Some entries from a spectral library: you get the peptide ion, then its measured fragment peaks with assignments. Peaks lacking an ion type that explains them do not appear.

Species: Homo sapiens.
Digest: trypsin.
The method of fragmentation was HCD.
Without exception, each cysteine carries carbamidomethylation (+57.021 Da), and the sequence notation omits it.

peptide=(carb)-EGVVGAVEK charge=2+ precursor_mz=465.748
72.081(100) "imm. V"
84.045(14) "imm. E-H2O"
84.081(15) "imm. K-NH3"
102.055(48) "imm. E"
129.102(32) "y1-H2O"
130.087(9) "y1-NH3"
143.118(6) "int. AV-CO"
145.061(43) "a1"
147.113(22) "y1"
157.097(4) "int. GV"
171.113(4) "int. AV"
173.056(57) "b1"
201.123(3) "int. VE-CO"
228.135(17) "int. VGA"
229.118(4) "int. VE"
230.077(47) "b2"
258.144(16) "y2-H2O"
276.156(17) "y2"
301.151(25) "a3"
327.203(5) "int. VVGA"
329.145(19) "b3"
357.177(6) "int. GAVE"
375.224(14) "y3"
446.263(7) "y4"
503.282(52) "y5"
602.350(62) "y6"
758.439(23) "y8"
Conf.: 99%